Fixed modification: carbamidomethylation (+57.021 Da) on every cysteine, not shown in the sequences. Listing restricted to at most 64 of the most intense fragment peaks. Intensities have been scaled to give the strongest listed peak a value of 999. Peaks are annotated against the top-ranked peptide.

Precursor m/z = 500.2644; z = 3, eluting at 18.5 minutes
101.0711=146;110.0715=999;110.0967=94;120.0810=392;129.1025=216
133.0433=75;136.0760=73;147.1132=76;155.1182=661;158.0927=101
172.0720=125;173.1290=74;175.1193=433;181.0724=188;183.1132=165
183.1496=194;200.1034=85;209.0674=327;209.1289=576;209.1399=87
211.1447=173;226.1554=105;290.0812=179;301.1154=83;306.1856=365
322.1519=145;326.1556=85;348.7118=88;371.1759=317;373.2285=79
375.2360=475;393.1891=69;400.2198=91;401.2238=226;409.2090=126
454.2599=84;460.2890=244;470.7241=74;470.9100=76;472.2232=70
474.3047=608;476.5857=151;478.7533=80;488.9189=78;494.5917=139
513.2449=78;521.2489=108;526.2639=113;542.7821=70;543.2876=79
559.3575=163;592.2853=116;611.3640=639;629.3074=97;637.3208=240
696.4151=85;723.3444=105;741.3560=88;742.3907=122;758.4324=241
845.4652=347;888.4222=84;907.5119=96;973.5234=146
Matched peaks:
- y1, 175.1193
- y3, 375.2360
- y4, 474.3047
- y5, 611.3640
- y5^2, 306.1856
- y6, 758.4324
- y7, 845.4652
- y8, 973.5234
- y11^2, 637.3208
- b2, 226.1554
- b5, 526.2639
- b7, 741.3560
- b8, 888.4222
- b9^2, 513.2449
- y1-17, 158.0927
- y8-17^2, 478.7533
- y9-18^2, 542.7821
- b2-17, 209.1289
- b7-18, 723.3444
- p-17^3, 494.5917
- internal GN, 172.0720
- internal GNE, 301.1154
- Imm-Q, 101.0711
- Imm-H, 110.0715
- Imm-F, 120.0810
- y9-18^2 isotope, 543.2876
Peptide matches:
- (+26)-AKGNEQSFHVSLR	85%
- something else	15%
Precursor error: +1.7 ppm
Intensity explained: 56%
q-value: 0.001
Measured neutral mass: 1497.771 Da

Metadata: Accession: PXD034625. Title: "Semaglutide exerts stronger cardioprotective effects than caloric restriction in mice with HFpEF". In terms of species, the sample is from Mus musculus. The sample: material: blood plasma. Protein digestion was performed with trypsin. The fragments were produced by HCD.